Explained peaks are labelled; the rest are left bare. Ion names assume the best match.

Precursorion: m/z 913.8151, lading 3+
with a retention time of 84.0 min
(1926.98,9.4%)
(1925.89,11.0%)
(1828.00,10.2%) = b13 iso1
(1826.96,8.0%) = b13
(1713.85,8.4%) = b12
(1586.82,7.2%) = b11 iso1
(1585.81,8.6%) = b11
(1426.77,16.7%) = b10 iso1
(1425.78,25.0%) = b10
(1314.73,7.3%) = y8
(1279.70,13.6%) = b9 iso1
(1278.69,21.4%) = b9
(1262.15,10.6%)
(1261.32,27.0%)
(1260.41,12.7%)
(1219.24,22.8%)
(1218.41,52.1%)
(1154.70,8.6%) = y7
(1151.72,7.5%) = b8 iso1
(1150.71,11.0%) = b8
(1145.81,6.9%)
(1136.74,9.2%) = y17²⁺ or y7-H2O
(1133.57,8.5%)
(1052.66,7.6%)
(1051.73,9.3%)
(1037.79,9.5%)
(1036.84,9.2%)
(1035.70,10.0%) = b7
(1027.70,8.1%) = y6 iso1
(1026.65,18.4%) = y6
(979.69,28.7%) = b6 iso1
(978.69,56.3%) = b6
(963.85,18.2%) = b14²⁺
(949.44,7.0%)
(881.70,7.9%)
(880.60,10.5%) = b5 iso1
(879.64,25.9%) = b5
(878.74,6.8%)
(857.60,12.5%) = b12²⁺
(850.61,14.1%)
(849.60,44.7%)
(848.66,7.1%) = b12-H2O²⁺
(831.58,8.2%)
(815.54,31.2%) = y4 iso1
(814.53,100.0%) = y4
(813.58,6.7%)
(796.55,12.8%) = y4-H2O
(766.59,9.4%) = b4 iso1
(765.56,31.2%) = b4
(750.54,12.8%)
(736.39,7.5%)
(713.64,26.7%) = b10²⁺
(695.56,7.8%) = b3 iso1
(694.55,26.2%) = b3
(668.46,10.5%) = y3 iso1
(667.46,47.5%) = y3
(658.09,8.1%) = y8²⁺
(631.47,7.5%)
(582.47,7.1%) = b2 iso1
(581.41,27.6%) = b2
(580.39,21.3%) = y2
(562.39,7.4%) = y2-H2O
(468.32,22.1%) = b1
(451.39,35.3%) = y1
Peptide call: [iTRAQ8plex]-YILANVGDQFC[Carbamidomethyl]QLVM[Oxidation]SEK[iTRAQ8plex]
Confidence: 99%
Elemental formula: C107[13C]14H195N29[15N]2O36S2
Precursor mass error: +0.1 ppm
Intensity explained: 71%
Protein match: Lysine-specific demethylase (Kdm3b, A0A8I5ZXX2)
Position in protein: 990-1007
Observed mass: 2738.423 Da
Stretches of unproven order: none

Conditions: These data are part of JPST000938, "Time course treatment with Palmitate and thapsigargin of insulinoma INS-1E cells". Derived from Rattus rattus. Recorded for this sample: material: INS-1E insulinoma cells; strain: INS-1E. Digestion was done with trypsin. The peptide ions were fragmented by CID; the mass spectrometer was LTQ Orbitrap Velos. Fragments were measured at unit resolution, so match them within 0.5 m/z.